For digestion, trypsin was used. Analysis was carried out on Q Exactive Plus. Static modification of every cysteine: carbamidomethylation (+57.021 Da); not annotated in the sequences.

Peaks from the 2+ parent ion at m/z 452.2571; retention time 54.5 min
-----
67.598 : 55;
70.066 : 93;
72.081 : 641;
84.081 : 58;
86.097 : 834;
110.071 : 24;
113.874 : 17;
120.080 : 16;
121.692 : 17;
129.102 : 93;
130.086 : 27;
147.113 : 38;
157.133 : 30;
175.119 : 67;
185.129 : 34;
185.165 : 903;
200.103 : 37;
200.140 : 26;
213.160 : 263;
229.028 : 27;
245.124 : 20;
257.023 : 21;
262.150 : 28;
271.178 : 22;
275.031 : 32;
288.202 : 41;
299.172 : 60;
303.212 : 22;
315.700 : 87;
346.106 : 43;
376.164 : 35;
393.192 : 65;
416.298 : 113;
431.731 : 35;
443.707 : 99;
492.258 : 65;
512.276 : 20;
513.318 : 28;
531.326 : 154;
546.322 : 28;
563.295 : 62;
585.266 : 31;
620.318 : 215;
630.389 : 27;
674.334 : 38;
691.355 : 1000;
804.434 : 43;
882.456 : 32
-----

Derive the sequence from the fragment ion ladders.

Neutral precursor mass: 902.500 Da, from m/z 452.2571 at charge 2+.

y series, read from the C-terminus, starting from water plus a proton (19.018):
y1 175.119: +156.101 = R
y2 262.150: +87.031 = S
y3 393.192: +131.042 = M
y4 492.258: +99.066 = V
y5 563.295: +71.037 = A
y6 620.318: +57.023 = G
y7 691.355: +71.037 = A
y8 804.434: +113.079 = L/I
Subtract the last y ion from the whole peptide (MH+): 99.07 = V

VIAGAVMSR is the matched peptide, and its calculated mass is 902.501 Da. Caveat: nothing in these steps tells L from I.

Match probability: 0.99
Marked peaks:
V immonium 72.081
L/I immonium 86.097
internal IA-28 157.133
y1 175.119
internal IA 185.129
a2 185.165
internal AGA 200.103
b2 213.160
y2-17 245.124
y2 262.150
internal AGAV 299.172
y3-17 376.164
y3 393.192
y4 492.258
y5 563.295
y6 620.318
y7-17 674.334
y7 691.355
y8 804.434